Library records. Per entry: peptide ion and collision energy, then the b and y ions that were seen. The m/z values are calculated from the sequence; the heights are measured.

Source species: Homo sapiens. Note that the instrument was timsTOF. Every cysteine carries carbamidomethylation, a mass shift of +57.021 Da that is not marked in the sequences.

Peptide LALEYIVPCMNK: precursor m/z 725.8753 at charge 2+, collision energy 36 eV
261.156[3] = y2+
298.213[11] = b3+
392.196[4] = y3+
427.255[9] = b4+
552.227[4] = y4+
590.318[25] = b5+
649.280[100] = y5+
703.403[10] = b6+
748.348[28] = y6+
802.471[4] = b7+
861.432[13] = y7+
1024.495[20] = y8+
1059.554[5] = b9+
1153.538[13] = y9+
1190.595[2] = b10+
1266.622[2] = y10+
1304.638[2] = b11+
1337.659[3] = y11+

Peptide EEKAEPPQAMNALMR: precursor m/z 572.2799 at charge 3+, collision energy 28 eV
306.159[66] = y2+
342.664[76] = b6++
391.190[100] = b7++
403.704[83] = y7++
455.219[57] = b8++
490.281[42] = y4+
490.738[44] = b9++
516.260[58] = y9++
564.786[73] = y10++
587.267[29] = b5+
604.324[56] = y5+
613.280[24] = b11++
684.320[31] = b6+
705.340[63] = b13++
728.874[78] = y13++
735.364[63] = y6+
793.395[76] = y14++
806.401[63] = y7+
909.431[33] = b8+
934.460[37] = y8+
980.468[57] = b9+
1031.512[30] = y9+
1111.509[24] = b10+

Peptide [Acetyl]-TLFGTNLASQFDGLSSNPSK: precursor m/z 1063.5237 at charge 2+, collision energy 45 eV
676.330[100] = b6+
860.451[64] = b8+
904.437[71] = y9+
947.483[57] = b9+
1051.505[27] = y10+
1075.542[87] = b10+
1179.564[35] = y11+
1222.610[61] = b11+
1450.717[42] = y14+

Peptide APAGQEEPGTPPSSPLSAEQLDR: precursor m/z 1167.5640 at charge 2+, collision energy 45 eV
554.257[50] = b6+
683.299[100] = b7+
938.421[60] = b10+
1396.707[56] = y13+
1651.829[50] = y16+

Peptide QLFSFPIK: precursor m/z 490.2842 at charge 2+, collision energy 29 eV
260.197[28] = y2+
357.250[100] = y3+
389.218[15] = b3+
504.318[74] = y4+
591.350[35] = y5+
623.319[43] = b5+
738.419[69] = y6+
851.503[34] = y7+

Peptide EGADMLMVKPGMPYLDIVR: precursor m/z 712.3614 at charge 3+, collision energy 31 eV
373.135[39] = b4+
387.271[43] = y3+
438.253[90] = y7++
502.298[18] = y4+
504.176[53] = b5+
580.810[51] = y10++
615.382[37] = y5+
617.260[31] = b6+
644.858[55] = y11++
694.392[22] = y12++
748.300[63] = b7+
759.912[100] = y13++
778.446[22] = y6+
816.454[86] = y14++
875.499[18] = y7+
881.974[48] = y15++
939.488[30] = y16++
975.006[17] = y17++
975.464[15] = b9+
980.983[22] = b18++
1003.517[11] = y18++
1006.539[35] = y8+
1063.560[14] = y9+
1160.613[9] = y10+
1260.578[16] = b12+

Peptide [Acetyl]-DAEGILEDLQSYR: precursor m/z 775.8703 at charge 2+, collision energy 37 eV
229.082[25] = b2+
338.182[24] = y2+
358.124[20] = b3+
415.146[100] = b4+
425.214[27] = y3+
528.230[52] = b5+
553.273[11] = y4+
641.314[25] = b6+
666.357[27] = y5+
770.357[10] = b7+
781.384[17] = y6+
885.384[16] = b8+
910.427[22] = y7+
998.468[15] = b9+
1023.511[68] = y8+
1136.595[20] = y9+
1193.616[10] = y10+
1322.659[12] = y11+

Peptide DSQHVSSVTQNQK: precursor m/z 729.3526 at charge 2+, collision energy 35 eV
389.214[90] = y3+
567.252[100] = b5+
618.321[64] = y5+
717.389[46] = y6+
804.421[48] = y7+
840.385[64] = b8+
891.453[58] = y8+
990.521[59] = y9+
1127.580[69] = y10+
1311.592[39] = b12+

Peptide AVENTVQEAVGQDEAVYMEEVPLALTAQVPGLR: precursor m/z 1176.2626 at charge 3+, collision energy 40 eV
345.224[57] = y3+
442.277[91] = y4+
515.246[42] = b5+
541.346[51] = y5+
614.314[47] = b6+
618.377[71] = y12++
669.404[29] = y6+
732.433[90] = y14++
740.441[42] = y7+
742.373[46] = b7+
796.954[63] = y15++
841.489[55] = y8+
871.416[24] = b8+
942.453[22] = b9+
944.006[75] = y17++
954.573[31] = y9+
993.540[100] = y18++
1025.610[21] = y10+
1041.521[33] = b10+
1093.580[52] = y20++
1098.543[50] = b11+
1151.093[66] = y21++
1215.123[52] = y22++
1235.747[61] = y12+
1243.633[31] = y23++
1328.686[21] = y25++
1341.628[33] = b13+

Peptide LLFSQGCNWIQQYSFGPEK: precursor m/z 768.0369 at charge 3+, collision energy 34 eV
373.208[52] = y3+
374.244[29] = b3+
414.200[75] = y7++
430.230[33] = y4+
461.276[22] = b4+
478.230[100] = y8++
542.259[78] = y9++
577.298[78] = y5+
598.801[22] = y10++
646.356[65] = b6+
664.330[60] = y6+
827.393[40] = y7+
920.429[71] = b8+
921.417[45] = y15++
955.452[61] = y8+
1083.510[33] = y9+
1106.509[33] = b9+
1196.595[39] = y10+
1219.593[25] = b10+
1347.651[40] = b11+
1496.717[28] = y12+